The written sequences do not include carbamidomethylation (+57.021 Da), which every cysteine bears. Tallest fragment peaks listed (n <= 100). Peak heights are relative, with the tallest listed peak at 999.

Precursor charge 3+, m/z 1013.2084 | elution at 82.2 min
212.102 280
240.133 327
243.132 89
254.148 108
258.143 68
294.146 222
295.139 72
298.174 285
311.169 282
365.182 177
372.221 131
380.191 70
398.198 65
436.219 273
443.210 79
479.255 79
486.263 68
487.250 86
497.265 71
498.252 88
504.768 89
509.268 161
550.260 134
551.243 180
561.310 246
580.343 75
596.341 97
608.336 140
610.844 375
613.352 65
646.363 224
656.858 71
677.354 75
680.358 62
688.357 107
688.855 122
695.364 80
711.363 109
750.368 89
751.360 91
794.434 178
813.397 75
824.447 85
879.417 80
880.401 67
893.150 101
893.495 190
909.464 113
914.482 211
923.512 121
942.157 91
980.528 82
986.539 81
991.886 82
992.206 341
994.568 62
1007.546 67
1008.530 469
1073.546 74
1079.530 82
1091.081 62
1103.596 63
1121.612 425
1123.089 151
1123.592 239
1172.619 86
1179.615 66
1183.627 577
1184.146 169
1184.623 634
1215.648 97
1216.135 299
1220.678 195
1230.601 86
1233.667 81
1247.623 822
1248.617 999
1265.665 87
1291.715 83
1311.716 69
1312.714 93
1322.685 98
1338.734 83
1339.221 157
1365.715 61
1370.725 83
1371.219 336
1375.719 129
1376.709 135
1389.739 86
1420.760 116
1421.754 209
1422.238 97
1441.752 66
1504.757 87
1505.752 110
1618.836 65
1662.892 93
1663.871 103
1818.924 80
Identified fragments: 1248.617 is y12 iso1; 1247.623 is y12; 1184.623 is y12-CH4SO iso1; 1183.627 is y12-CH4SO; 1008.530 is b10; 1121.612 is b11; 298.174 is b3; 311.169 is internal PNV; 436.219 is y4; 294.146 is y2; 914.482 is y9-CH4SO; 1220.678 is b12; 893.495 is b9; 794.434 is b8; 365.182 is y3; 509.268 is b5; 608.336 is b6; 550.260 is y5; 372.221 is y4-CH4SO; 1375.719 is y13; 688.855 is y13²⁺ iso1; 1420.760 is b14; 909.464 is y17²⁺; 1505.752 is y14 iso1; 688.357 is y13²⁺; 1662.892 is b16; 1312.714 is y13-CH4SO iso1; 750.368 is y7; 498.252 is internal PATVE; 1504.757 is y14; 1230.601 is y12-NH3; 1370.725 is y26²⁺; 1291.715 is b13; 1079.530 is y10; 980.528 is a10; 695.364 is b7; 879.417 is y8; 443.210 is internal AELE; 580.343 is a6; 677.354 is b7-H2O; 497.265 is internal PNVSV; 1311.716 is y13-CH4SO; 486.263 is y5-CH4SO; 1179.615 is b23-NH3²⁺; 398.198 is internal PNVS; 1103.596 is b11-H2O
Likeliest peptide: VPTPNVSVVDLVAELEKPATVESINAAM(+15.99)K
P(correct): 0.60
Not ruled out: PVTPNVSVVDLVAELEKPATVESINAAM(+15.99)K (prob. 0.40)

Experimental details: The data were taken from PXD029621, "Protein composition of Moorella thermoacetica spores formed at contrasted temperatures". Sample organism: Moorella thermoacetica ATCC 39073. Recorded for this sample: strain: ATCC 39073; material: spores; treatment: sporulation at 55 °C; medium: meat liver agar; extract: total spore protein extract. The protease here was trypsin. Which instrument and fragmentation? Exactive Plus and HCD.